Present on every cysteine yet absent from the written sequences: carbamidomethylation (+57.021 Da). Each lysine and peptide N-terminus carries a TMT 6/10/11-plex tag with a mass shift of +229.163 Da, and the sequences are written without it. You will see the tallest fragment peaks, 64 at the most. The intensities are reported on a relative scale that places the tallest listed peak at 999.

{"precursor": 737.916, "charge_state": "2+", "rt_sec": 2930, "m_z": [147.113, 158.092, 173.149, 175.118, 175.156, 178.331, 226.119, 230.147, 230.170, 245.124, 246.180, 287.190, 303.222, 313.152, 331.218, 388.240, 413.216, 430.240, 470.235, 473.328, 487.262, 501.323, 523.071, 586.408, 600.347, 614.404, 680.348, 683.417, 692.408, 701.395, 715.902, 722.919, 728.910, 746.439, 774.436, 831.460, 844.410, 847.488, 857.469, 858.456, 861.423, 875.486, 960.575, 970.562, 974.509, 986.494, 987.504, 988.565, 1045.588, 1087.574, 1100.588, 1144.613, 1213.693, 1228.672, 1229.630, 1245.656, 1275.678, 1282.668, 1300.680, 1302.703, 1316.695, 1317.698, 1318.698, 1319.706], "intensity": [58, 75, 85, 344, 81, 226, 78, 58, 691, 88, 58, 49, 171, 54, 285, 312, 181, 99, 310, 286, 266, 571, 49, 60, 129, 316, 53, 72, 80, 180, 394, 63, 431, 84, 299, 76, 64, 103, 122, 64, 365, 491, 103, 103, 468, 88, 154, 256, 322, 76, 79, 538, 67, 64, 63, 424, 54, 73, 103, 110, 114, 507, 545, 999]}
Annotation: 175.118 is y1, 430.240 is y4, 487.262 is y5, 600.347 is y6, 701.395 is y7, 861.423 is y8, 974.509 is y9, 1144.613 is y11, 331.218 is b1, 388.240 is b2, 501.323 is b3, 614.404 is b4, 774.436 is b5, 875.486 is b6, 988.565 is b7, 1045.588 is b8, 1213.693 is b10, 158.092 is y1-NH3, 245.124 is y2-NH3, 413.216 is y4-NH3, 470.235 is y5-NH3, 857.469 is b6-H2O, 970.562 is b7-H2O, 303.222 is a1, 473.328 is a3, 586.408 is a4, 746.439 is a5, 847.488 is a6, 960.575 is a7, 728.910 is prec-H2O(2+), 226.119 is int GPA, 313.152 is int GPAS, 230.170 is cleaved tag
Top candidate: TGIICTIGPASR (confidence 0.99)
Modifications: only the fixed ones | Molecular formula: C60[13C]4H112N17[15N]O19S | Matched intensity: 62% | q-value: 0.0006 | Observed mass: 1473.817 Da | Peptide ends: one end was not made by the enzyme

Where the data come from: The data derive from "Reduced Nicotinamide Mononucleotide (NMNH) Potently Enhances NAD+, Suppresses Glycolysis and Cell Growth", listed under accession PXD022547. Sample source (organism): Homo sapiens. Recorded for this sample: material: cultured cells. Digestion protease: trypsin. Mass spectrometer Orbitrap Fusion Lumos, fragmentation HCD.